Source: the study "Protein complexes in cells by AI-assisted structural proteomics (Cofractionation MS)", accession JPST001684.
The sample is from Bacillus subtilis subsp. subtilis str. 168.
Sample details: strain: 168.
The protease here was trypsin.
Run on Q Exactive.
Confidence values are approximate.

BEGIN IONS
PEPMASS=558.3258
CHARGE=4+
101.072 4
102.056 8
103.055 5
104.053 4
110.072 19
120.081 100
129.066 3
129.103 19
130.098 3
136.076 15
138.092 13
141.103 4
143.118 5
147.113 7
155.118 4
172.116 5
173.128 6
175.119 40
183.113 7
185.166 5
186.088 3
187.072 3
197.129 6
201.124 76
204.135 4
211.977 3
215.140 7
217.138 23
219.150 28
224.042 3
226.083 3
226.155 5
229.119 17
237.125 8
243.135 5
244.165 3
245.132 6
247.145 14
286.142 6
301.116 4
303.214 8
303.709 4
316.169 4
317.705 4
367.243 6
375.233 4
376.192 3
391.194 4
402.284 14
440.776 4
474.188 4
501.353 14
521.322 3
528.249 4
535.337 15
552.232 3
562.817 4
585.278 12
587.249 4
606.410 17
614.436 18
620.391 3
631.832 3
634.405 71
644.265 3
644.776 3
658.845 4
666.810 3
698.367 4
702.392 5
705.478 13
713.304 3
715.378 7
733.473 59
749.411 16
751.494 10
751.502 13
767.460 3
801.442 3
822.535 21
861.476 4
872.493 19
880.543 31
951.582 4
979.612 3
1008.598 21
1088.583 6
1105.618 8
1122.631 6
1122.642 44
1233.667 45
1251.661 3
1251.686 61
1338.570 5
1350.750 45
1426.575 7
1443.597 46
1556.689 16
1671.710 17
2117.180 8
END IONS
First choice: IPRPAVVFVENGEAHLVVKR
Probability: 99%
Could also be: none
Modified residues: none
Formula: C102H168N30O26
Precursor mass error: -0.2 ppm
Bonds covered: 16 of 19
Species: Bacillus subtilis
Precursor neutral mass: 2229.274 Da
Peak assignments: [(175.119, "y1"), (303.214, "y2"), (402.284, "y3"), (501.353, "y4"), (614.436, "y5"), (751.494, "y6"), (822.535, "y7"), (951.582, "y8"), (1008.598, "y9"), (1122.642, "y10"), (1251.686, "y11"), (1350.750, "y12"), (749.411, "y13 2+"), (367.243, "b3"), (535.337, "b5"), (634.405, "b6"), (317.705, "b6 2+"), (733.473, "b7"), (880.543, "b8"), (440.776, "b8 2+"), (979.612, "b9"), (1105.618, "y10-NH3"), (1233.667, "y11-H2O"), (606.410, "a6"), (705.478, "a7"), (187.072, "int(GE)"), (201.124, "int(VE-CO)"), (219.150, "int(VF-CO)"), (229.119, "int(VE)"), (247.145, "int(VF)"), (301.116, "int(ENG)"), (521.322, "int(PRPAV)"), (620.391, "int(PRPAVV)"), (102.056, "imm E"), (110.072, "imm H"), (120.081, "imm F")]